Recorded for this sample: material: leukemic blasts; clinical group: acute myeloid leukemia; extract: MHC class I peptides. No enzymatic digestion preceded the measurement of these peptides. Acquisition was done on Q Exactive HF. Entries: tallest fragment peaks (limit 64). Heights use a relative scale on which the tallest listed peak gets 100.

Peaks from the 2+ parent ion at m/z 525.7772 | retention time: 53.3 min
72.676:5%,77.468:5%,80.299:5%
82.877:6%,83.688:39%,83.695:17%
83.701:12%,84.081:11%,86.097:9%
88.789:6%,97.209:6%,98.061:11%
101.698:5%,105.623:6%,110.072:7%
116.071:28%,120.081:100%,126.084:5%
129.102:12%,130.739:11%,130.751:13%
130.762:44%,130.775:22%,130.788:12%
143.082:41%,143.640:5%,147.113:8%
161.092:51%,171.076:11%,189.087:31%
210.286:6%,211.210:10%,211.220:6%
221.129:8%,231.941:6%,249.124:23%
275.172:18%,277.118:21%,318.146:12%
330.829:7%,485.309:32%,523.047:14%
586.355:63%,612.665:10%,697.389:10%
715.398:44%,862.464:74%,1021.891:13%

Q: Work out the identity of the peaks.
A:
147.113 y1
275.172 y3
485.309 y5
586.355 y6
715.398 y7
862.464 y8
189.087 b2
129.102 y1-H2O
697.389 y7-H2O
171.076 b2-H2O
318.146 b3-H2O
161.092 a2
221.129 TF-CO internal
249.124 TF internal
277.118 FE internal
84.081 K-NH3 immonium
86.097 L/I immonium
120.081 F immonium

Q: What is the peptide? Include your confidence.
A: STFETPLGAK
Posterior probability: 99%
Next best: none found

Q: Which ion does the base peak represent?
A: The peak at m/z 120.081 is F immonium: the immonium ion of phenylalanine.

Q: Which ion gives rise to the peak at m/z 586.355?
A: That's y6 at m/z 586.355, in other words the last 6 residues (TPLGAK), charge 1+.

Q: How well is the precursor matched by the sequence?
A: The calculated m/z is 525.7769, so the error is +0.5 ppm.